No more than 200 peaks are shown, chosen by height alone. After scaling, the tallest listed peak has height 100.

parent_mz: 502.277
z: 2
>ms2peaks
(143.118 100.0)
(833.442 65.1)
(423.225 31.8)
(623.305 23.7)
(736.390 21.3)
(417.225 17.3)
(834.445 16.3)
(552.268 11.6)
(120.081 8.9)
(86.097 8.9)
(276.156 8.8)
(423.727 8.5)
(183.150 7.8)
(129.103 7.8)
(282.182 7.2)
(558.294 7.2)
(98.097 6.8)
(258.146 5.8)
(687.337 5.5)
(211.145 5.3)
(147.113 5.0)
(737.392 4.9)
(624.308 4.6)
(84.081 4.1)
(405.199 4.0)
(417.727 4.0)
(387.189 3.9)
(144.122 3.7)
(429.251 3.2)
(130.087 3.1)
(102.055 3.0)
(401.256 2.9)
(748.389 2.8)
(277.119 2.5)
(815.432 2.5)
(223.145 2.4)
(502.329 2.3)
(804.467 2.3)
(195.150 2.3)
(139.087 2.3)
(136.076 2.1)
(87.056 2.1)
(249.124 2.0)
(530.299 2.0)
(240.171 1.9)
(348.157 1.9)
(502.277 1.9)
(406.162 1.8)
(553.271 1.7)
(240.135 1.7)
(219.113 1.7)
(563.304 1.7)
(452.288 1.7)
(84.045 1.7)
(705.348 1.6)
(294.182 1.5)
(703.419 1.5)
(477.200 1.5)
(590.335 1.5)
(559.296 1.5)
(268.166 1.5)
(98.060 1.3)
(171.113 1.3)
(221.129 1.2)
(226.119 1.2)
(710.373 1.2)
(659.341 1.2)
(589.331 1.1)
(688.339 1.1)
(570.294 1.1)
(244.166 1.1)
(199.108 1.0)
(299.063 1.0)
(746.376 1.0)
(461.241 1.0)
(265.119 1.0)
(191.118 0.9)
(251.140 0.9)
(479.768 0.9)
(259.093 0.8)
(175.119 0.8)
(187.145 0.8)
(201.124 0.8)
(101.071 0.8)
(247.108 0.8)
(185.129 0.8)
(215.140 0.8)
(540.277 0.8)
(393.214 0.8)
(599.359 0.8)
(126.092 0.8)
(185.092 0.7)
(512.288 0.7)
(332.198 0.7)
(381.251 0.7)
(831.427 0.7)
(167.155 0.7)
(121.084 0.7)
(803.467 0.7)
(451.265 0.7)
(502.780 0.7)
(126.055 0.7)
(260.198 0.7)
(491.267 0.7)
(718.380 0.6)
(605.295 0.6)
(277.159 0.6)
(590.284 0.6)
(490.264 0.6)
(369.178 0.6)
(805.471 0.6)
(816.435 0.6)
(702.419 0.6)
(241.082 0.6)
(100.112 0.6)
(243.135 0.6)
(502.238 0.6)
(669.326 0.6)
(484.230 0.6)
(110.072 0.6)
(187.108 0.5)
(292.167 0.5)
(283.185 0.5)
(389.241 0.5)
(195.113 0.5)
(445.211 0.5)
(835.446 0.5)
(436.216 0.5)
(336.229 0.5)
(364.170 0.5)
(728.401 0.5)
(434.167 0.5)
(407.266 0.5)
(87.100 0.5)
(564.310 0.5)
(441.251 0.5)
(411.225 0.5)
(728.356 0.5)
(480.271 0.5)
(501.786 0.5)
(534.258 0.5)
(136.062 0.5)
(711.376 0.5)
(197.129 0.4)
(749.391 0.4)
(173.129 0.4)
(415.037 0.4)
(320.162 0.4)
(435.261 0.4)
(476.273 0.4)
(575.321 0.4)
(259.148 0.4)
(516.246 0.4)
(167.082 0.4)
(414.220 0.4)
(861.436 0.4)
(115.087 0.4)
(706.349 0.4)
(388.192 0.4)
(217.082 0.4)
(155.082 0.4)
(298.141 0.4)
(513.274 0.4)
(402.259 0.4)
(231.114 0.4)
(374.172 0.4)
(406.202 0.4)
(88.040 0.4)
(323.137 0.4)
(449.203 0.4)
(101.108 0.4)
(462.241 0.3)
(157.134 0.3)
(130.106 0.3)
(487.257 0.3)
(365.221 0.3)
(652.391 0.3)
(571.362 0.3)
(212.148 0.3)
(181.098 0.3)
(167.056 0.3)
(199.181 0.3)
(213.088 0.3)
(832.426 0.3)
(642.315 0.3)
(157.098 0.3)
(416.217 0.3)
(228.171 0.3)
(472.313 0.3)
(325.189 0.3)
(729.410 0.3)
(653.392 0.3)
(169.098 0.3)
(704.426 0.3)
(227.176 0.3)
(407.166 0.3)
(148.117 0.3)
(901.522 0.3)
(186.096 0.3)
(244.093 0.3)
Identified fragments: none made
Assignment: unknown
Observed mass: 1002.539 Da

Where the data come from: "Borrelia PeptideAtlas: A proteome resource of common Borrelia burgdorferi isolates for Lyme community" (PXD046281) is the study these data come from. Taxonomy: Borreliella burgdorferi. The sample: run type: fraction series; strain: B31-5A4; extract: total proteome, high pH reversed-phase fractionation; fraction: fraction 11.